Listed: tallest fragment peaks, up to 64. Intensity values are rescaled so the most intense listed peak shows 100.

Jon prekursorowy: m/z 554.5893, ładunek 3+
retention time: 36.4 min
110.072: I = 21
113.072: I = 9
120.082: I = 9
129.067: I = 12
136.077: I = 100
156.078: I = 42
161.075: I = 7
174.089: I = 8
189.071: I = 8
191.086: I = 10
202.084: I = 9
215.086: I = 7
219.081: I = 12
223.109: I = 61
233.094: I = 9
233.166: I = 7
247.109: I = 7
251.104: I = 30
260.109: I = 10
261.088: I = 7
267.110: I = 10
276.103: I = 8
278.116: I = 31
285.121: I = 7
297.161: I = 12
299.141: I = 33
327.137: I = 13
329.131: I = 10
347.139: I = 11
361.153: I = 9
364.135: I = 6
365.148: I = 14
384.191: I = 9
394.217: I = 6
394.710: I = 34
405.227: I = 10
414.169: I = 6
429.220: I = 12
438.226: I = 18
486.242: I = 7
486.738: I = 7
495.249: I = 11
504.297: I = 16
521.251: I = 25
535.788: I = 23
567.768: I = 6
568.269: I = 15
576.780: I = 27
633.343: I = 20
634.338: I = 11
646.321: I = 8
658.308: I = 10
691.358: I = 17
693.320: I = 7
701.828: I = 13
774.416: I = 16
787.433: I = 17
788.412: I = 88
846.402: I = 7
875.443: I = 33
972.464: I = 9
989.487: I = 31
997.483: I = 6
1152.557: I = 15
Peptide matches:
1. AGMSYYNSPGLHVQ[Deamidated]H (99%)
Modifications: deamidation on Q14
Formula: C73H104N20O23S
Matched intensity: 85%
Taxon: Homo sapiens
Neutral mass: 1660.746 Da
Marked peaks:
110.072: I = 21 imm H
113.072: I = 9 unassigned
120.082: I = 9 unassigned
129.067: I = 12 b2
136.077: I = 100 imm Y
156.078: I = 42 y1
161.075: I = 7 int(GM-CO)
174.089: I = 8 int(NS-CO)
189.071: I = 8 int(GM)
191.086: I = 10 int(MS-CO)
202.084: I = 9 int(NS)
215.086: I = 7 unassigned
219.081: I = 12 int(MS)
223.109: I = 61 int(SY-CO)
233.094: I = 9 int(SY-H2O)
233.166: I = 7 unassigned
247.109: I = 7 unassigned
251.104: I = 30 int(SY)
260.109: I = 10 b3
261.088: I = 7 unassigned
267.110: I = 10 y2-H2O
276.103: I = 8 int(GMS)
278.116: I = 31 int(YN)
285.121: I = 7 y2
297.161: I = 12 unassigned
299.141: I = 33 int(YY-CO)
327.137: I = 13 int(YY)
329.131: I = 10 b4-H2O
347.139: I = 11 b4
361.153: I = 9 unassigned
364.135: I = 6 unassigned
365.148: I = 14 int(YNS)
384.191: I = 9 y3
394.217: I = 6 unassigned
394.710: I = 34 y7^2+
405.227: I = 10 int(PGLH)
414.169: I = 6 int(SYY)
429.220: I = 12 y8-H2O^2+
438.226: I = 18 y8^2+
486.242: I = 7 y9-H2O^2+
486.738: I = 7 y9-NH3^2+
495.249: I = 11 y9^2+
504.297: I = 16 int(PGLHV)
521.251: I = 25 y4
535.788: I = 23 unassigned
567.768: I = 6 unassigned
568.269: I = 15 y10-NH3^2+
576.780: I = 27 y10^2+
633.343: I = 20 int(PGLHVQ[Deamidated])
634.338: I = 11 y5
646.321: I = 8 unassigned
658.308: I = 10 y11^2+
691.358: I = 17 y6
693.320: I = 7 y12-NH3^2+
701.828: I = 13 y12^2+
774.416: I = 16 unassigned
787.433: I = 17 unassigned
788.412: I = 88 y7
846.402: I = 7 unassigned
875.443: I = 33 y8
972.464: I = 9 y9-NH3
989.487: I = 31 y9
997.483: I = 6 unassigned
1152.557: I = 15 y10

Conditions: Sample species: Homo sapiens. MS/MS fragmentation: HCD.